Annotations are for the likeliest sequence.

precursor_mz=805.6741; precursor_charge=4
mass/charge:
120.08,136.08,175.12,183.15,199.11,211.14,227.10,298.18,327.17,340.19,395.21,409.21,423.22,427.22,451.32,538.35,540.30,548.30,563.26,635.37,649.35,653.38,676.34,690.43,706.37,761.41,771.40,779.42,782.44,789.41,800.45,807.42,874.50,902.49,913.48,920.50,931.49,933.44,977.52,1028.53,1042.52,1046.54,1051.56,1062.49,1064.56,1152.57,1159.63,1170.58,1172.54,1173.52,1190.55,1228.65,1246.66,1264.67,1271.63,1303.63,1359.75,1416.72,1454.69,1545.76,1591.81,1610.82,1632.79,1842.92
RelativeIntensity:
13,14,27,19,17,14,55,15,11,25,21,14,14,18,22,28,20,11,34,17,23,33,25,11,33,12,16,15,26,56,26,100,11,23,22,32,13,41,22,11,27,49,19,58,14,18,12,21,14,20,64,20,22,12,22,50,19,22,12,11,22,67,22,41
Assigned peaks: {"y(1)": 175.12, "y(4)": 563.26, "y(5)": 676.34, "y(7)": 933.44, "y(8)": 1062.49, "y(9)": 1190.55, "y(10)": 1303.63, "y(11)": 1416.72, "y(12)": 1545.76, "y(13)": 1632.79, "y(15)": 1842.92, "b(3)": 548.30, "b(4)": 649.35, "b(5)": 706.37, "b(6)": 807.42, "b(7)": 920.50, "b(8)": 977.52, "b(9)": 1064.56, "b(11)": 1264.67, "y(9)-H2O": 1172.54, "y(9)-NH3": 1173.52, "b(6)-H2O": 789.41, "b(7)-H2O": 902.49, "b(9)-H2O": 1046.54, "b(10)-H2O": 1159.63, "b(11)-H2O": 1246.66, "b(12)-H2O": 1359.75, "a(6)": 779.42, "int(LP-CO)": 183.15, "int(LP)": 211.14, "int(SLP)": 298.18, "int(PLSE)": 427.22, "int(PLSEL)": 540.30}
Putative peptide: [TMTpro]-GEGTGTLGSISLPLSELLQEEQLC[Carbamidomethyl]LDR
Match probability: 99%
Modified residues: a TMTpro tag on the N-terminus and carbamidomethylation on C24; Formula: C131[13C]7H232N34[15N]2O49S; Backbone bonds with an ion: 19 of 26; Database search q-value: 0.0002; Protein: Extended synaptotagmin-1 (Esyt1, Q9Z1X1); Position in protein: 856-882; Neutral mass: 3218.667 Da; Order not shown by the fragments: G1-G3, I10-S11, P13-L14, E21-Q22, C24-D26

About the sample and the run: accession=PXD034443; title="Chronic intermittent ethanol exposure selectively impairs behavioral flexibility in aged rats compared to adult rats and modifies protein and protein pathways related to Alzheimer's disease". Sample organism: Rattus norvegicus. Conditions of this sample: material: hippocampus; time: young adult (8 weeks old at start); tmt mix: ethanol gavage and water gavage rats; fraction: 24. Protease used: trypsin. MS instrument: Q Exactive HF.